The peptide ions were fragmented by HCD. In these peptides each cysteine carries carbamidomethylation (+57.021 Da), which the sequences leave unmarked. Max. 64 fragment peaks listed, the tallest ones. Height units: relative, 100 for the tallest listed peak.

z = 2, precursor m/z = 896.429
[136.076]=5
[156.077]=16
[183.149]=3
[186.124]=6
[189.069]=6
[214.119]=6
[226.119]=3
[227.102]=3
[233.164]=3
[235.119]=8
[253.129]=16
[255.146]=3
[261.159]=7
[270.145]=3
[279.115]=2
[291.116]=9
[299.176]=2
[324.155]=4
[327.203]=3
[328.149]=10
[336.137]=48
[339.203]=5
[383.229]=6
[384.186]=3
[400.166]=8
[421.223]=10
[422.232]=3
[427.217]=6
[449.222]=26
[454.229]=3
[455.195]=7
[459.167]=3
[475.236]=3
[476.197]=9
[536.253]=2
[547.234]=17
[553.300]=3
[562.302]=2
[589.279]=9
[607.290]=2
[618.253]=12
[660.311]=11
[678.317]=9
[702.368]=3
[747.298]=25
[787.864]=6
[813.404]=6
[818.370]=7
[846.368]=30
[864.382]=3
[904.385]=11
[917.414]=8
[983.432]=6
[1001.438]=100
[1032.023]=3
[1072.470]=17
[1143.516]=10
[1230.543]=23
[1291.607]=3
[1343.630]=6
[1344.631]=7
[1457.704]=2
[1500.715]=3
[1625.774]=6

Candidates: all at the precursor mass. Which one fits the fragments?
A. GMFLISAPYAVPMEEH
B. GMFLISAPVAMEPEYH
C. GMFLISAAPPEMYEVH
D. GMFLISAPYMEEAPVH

C. Looking at matched b and y ions, we get 9 for A, 9 for B, 13 for C and 10 for D.

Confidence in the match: 0.99
Peaks accounted for: 136.076 immonium Y; 156.077 y1; 189.069 b2; 227.102 int PE; 233.164 int FL-CO; 255.146 y2; 261.159 int FL; 279.115 int MF; 324.155 int PPE; 336.137 b3; 384.186 y3; 421.223 a4; 449.222 b4; 455.195 int PPEM; 562.302 b5; 702.368 b7-H2O; 747.298 int PPEMYE; 904.385 y7; 983.432 y8-H2O; 1001.438 y8; 1072.470 y9; 1143.516 y10; 1230.543 y11; 1343.630 y12; 1344.631 y12 13C